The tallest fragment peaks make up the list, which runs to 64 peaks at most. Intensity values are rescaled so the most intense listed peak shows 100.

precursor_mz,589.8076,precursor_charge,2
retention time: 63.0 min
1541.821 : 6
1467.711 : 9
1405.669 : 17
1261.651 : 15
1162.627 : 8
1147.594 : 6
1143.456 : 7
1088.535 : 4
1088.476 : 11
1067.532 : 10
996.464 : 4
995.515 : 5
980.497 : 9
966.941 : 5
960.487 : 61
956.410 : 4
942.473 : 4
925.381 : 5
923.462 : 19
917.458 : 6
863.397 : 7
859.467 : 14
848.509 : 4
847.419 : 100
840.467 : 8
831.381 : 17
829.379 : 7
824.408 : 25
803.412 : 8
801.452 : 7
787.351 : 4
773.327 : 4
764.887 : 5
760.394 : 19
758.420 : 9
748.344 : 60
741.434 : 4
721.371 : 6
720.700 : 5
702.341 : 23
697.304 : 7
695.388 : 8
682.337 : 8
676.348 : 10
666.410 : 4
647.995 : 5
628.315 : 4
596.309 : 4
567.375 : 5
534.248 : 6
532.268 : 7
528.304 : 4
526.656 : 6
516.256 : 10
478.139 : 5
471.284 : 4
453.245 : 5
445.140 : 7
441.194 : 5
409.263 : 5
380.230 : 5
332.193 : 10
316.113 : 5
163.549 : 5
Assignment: AFIVTDEDIR (0.90)
Chemical formula: C52H83N13O18 | Precursor mass error: +2.3 ppm | Explained intensity: 35% | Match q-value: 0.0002 | Protein: Methyl-CpG-binding domain protein 2 (MBD2, Q9UBB5) | Protein positions: 361-370 | Stretches of unproven order: A1-F2, T5-D6, E7-R10
Assignments: 532.268 y4; 748.344 y6; 847.419 y7; 960.487 y8; 332.193 b3; 942.473 y8-H2O

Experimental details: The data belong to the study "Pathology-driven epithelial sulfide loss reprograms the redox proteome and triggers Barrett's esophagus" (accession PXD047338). The sample derives from Homo sapiens. Sample conditions: material: esophageal biopsy. Enzyme used for proteolysis: trypsin. Data were collected on timsTOF Pro 2.